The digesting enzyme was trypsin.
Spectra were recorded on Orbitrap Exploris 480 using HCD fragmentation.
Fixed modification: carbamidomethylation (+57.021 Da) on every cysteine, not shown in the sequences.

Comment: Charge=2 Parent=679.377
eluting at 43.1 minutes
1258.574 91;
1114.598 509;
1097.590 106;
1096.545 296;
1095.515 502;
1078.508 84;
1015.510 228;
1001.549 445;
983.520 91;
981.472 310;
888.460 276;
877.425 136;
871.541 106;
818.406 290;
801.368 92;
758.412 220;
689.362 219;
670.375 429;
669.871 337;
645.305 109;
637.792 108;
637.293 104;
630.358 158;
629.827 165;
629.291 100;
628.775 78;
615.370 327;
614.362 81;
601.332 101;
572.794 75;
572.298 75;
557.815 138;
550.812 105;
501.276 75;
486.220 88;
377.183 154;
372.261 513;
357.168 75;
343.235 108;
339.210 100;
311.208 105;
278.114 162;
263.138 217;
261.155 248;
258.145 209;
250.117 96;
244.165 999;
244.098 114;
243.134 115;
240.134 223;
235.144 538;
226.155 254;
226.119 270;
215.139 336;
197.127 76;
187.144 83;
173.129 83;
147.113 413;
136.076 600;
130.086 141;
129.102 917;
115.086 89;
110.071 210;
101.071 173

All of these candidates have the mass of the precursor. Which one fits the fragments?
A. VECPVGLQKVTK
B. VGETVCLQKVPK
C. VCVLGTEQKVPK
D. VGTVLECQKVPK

Choice D (VGTVLECQKVPK). Matched b and y ions: 1 for A, 6 for B, 5 for C and 11 for D.

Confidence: 0.99
Peak identities:
ion	m/z
y1	147.11
y2	244.17
y3	343.24
y7	888.46
y8	1001.55
y8++	501.28
y9++	550.81
y10++	601.33
b3	258.15
b9	1015.51
b10	1114.60
y1-NH3	130.09
y2-H2O	226.16
y8-H2O	983.52
b3-H2O	240.13
a2	129.10
prec-H2O++	670.38
Q immonium	101.07